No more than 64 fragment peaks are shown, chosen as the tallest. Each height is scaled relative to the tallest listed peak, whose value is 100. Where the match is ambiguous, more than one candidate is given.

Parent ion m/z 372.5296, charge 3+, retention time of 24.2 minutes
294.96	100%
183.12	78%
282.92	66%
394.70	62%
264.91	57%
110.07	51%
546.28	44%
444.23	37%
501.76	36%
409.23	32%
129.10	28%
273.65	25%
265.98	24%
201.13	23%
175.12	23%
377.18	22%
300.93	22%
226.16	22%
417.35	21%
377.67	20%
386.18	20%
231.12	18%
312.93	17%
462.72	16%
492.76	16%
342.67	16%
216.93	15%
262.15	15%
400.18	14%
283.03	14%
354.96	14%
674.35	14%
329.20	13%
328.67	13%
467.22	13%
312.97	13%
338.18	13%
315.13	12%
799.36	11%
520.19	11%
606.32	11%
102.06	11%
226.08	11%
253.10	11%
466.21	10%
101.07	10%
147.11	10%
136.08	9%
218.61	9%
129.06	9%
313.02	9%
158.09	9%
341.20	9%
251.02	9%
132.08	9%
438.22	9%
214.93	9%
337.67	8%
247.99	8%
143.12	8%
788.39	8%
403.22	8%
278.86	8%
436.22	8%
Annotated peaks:
175.12: y1 +R
338.18: y2 +Y
409.23: y3 +A
546.28: y4 +H
273.65: y4^2
674.35: y5 +Q
337.67: y5^2
788.39: y6 +N
394.70: y6^2
444.23: y7^2 +V
158.09: y1-17
386.18: y6-17^2
462.72: b8-17^2
102.06: a1
201.13: a2
101.07: imm Q
110.07: imm H
136.08: imm Y
Potential peptides:
1. EVVNQHAYR (confidence 99%)
Precursor error: +13.4 ppm
Matched intensity: 32%
Bonds covered: 7 of 8
Precursor neutral mass: 1114.567 Da
Residues the ladder does not order: E1-V2

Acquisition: The peptides result from digestion with trypsin. Run on Q Exactive HF-X, fragmented with HCD.